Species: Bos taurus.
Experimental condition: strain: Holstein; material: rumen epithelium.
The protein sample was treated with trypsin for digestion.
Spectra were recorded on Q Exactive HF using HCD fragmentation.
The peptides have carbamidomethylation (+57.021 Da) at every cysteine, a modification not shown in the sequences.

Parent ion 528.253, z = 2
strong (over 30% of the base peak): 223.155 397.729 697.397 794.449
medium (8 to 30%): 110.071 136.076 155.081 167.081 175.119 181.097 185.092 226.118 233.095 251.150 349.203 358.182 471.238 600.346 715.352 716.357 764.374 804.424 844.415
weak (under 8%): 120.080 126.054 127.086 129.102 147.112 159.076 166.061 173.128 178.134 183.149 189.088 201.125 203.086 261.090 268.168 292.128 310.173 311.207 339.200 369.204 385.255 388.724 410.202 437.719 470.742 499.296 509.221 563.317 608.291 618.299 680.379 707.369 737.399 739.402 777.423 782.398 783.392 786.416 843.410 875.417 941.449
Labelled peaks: 147.112 [y1+], 509.221 [y4+], 608.291 [y5+], 707.369 [y6+], 764.374 [y7+], 292.128 [b2+], 129.102 [y1-H2O+], 875.417 [y8-NH3+], 136.076 [Y immonium]
Top candidate: YQGVVCAMK
P(correct): 0.90
Other candidates: none in contention
Modified residues: only the fixed ones | Molecular formula: C45H74N12O13S2 | Calculated mass: 1054.4940 Da | Intensity explained: 8% | Bonds covered: 5 of 8 | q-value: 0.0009 | Measured neutral mass: 1054.491 Da
Probably mixed in: IPGAPPASMGR [z=2] - 175.119 [y1+], 339.200 [b4+], 618.299 [y6+], 715.352 [y7+], 843.410 [y9+]